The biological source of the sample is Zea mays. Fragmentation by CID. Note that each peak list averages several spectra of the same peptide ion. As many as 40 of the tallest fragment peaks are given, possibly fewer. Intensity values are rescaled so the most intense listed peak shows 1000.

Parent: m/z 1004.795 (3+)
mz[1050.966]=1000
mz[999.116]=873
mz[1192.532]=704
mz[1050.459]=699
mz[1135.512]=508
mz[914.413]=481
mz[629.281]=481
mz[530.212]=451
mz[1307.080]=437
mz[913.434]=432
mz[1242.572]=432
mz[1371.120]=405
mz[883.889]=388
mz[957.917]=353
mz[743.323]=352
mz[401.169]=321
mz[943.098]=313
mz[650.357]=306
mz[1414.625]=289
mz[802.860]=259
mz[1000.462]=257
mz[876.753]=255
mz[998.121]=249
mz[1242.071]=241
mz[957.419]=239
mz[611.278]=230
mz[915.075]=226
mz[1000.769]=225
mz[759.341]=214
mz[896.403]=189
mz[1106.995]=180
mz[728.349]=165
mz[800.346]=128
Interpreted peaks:
- y6, 650.357
- y15++, 883.889
- y16++ +F, 957.419
- y17++ +W, 1050.459
- y18++ +I, 1106.995
- y19++ +G, 1135.512
- y20++ +N, 1192.532
- y21++ +V, 1242.071
- y24+++ +SQE, 943.098
- b4, 401.169
- b5 +E, 530.212
- b6 +V, 629.281
- b7 +N, 743.323
- b8 +G, 800.346
- b9 +I, 913.434
- b6-H2O, 611.278
- b9-NH3, 896.403
- p-NH3+++, 999.116
- y16++ iso1, 957.917
- y17++ iso1, 1050.966
- y21++ iso1, 1242.572
Best candidate: NASQEVNGIWFYNQHDC[+57.0215]EAVASLFGR, 90%
Modified residues: carbamidomethylation on C17 | Explained intensity: 72% | Cleavages seen: 10 of 25 | Stretches of unproven order: N1-A2, S3-Q4, Y12-V20, A21-R26